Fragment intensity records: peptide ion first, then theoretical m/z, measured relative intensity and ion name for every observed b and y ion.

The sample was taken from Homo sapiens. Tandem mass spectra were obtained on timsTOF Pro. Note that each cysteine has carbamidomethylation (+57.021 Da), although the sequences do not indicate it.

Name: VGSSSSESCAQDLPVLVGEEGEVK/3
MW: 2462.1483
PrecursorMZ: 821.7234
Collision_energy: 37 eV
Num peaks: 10
561.288 832 y5
578.316 999 y11^2
634.268 697 b7
690.330 250 y6
747.352 812 y7
846.420 780 y8
881.331 375 b9
959.504 416 y9
1155.626 749 y11
1195.453 260 b12

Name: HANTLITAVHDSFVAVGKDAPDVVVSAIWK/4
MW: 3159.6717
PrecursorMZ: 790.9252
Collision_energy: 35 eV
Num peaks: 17
424.194 611 b4
446.276 209 y3
529.791 850 b10^2
537.278 775 b5
557.319 999 y10^2
587.304 343 b11^2
604.345 723 y5
703.414 656 y6
742.909 567 y14^2
753.889 634 b14^2
802.482 268 y7
822.447 559 b8
867.452 745 b17^2
877.496 224 y17^2
921.515 470 b9
1113.630 597 y10
1120.589 447 y21^2

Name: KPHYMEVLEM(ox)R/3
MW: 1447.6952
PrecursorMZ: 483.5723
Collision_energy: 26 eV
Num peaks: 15
322.154 442 y2
363.214 542 b3
393.684 278 b6^2
451.197 999 y3
526.277 649 b4
564.281 400 y4
564.281 314 b9^2
657.318 357 b5
660.807 671 y10^2
663.349 564 y5
786.360 293 b6
792.392 599 y6
885.429 342 b7
923.432 335 y7
1086.496 485 y8

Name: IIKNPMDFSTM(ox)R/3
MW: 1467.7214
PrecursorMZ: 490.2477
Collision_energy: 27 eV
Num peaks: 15
349.207 165 b6^2
355.270 841 b3
423.202 533 y3
469.313 714 b4
500.715 639 y8^2
510.234 556 y4
557.736 999 y9^2
566.366 421 b5
621.784 623 y10^2
657.302 654 y5
772.329 278 y6
812.433 586 b7
903.370 195 y7
1000.423 255 y8
1114.466 398 y9

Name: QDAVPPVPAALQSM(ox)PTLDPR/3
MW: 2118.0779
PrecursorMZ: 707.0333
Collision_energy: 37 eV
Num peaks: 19
244.093 373 b2
272.172 999 y2
315.130 301 b3
387.199 446 y3
414.198 422 b4
511.251 49 b5
601.330 155 y5
608.304 412 b6
698.383 548 y6
706.864 466 y13^2
707.372 824 b7
804.425 519 b8
845.419 451 y7
853.451 437 y16^2
932.451 165 y8
946.499 364 b10
1060.509 179 y9
1173.593 175 y10
1187.642 112 b12

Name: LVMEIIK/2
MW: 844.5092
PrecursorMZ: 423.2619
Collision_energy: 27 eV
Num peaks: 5
260.197 886 y2
473.243 75 b4
502.324 735 y4
633.364 999 y5
732.432 308 y6

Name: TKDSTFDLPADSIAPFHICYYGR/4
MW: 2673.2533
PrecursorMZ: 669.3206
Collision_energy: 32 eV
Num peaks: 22
345.177 827 b3
395.204 386 y3
398.180 813 b7^2
484.724 758 y7^2
503.248 496 b9^2
533.257 496 b5
538.767 999 b10^2
558.258 668 y8^2
558.267 62 y4
606.785 551 y9^2
642.303 593 y10^2
680.325 861 b6
718.298 523 y5
742.361 737 y12^2
795.352 317 b7
799.875 834 y13^2
831.382 613 y6
835.393 496 y14^2
883.920 868 y15^2
908.436 248 b8
968.441 565 y7
1212.562 517 y9

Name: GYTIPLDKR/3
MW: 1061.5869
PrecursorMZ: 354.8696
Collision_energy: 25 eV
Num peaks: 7
303.214 859 y2
314.692 999 y5^2
322.140 841 b3
371.235 491 y6^2
418.241 579 y3
531.325 377 y4
628.378 526 y5

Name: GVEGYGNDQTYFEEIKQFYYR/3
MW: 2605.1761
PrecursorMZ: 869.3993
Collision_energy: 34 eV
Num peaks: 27
286.140 683 b3
338.182 742 y2
343.161 551 b4
452.737 779 y6^2
501.246 999 y3
506.225 514 b5
509.279 455 y7^2
563.246 624 b6
573.801 749 y8^2
638.322 823 y9^2
648.314 353 y4
677.289 213 b7
711.856 426 y10^2
776.373 514 y5
792.316 426 b8
793.388 536 y11^2
843.912 624 y12^2
904.468 970 y6
907.941 933 y13^2
965.455 485 y14^2
1017.552 485 y7
1022.476 800 y15^2
1050.987 676 y16^2
1132.518 411 y17^2
1161.029 691 y18^2
1184.485 279 b11
1225.550 411 y19^2

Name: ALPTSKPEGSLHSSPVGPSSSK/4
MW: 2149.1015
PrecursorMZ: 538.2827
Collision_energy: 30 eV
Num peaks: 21
234.145 169 y2
321.177 191 y3
379.706 330 y8^2
408.209 313 y4
505.262 391 y5
535.267 222 y11^2
562.283 999 y6
661.352 205 y7
663.836 159 y14^2
728.357 155 y15^2
758.404 480 y8
776.884 205 y16^2
840.931 116 y17^2
845.436 147 y9
884.447 106 y18^2
915.473 161 b19^2
932.468 320 y10
934.971 228 y19^2
1069.527 159 y11
1182.611 81 y12
1552.760 41 y16

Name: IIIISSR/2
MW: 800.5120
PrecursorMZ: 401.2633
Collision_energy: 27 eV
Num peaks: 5
227.175 168 b2
349.183 155 y3
462.267 543 y4
575.351 999 y5
688.435 299 y6

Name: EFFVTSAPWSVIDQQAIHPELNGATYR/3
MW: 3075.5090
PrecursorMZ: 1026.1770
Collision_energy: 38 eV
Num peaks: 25
277.118 493 b2
338.182 246 y2
424.187 835 b3
510.759 459 y9^2
523.255 999 b4
567.289 431 y5
579.289 794 y10^2
624.303 520 b5
635.831 479 y11^2
671.349 588 y12^2
681.331 267 y6
711.335 465 b6
782.372 75 b7
794.416 322 y7
879.425 62 b8
913.463 520 y16^2
1006.513 630 y18^2
1020.511 404 y9
1029.010 500 b18^2
1077.536 712 b19^2
1148.079 664 y20^2
1183.598 479 y21^2
1227.114 417 y22^2
1270.654 240 y11
1277.638 547 y23^2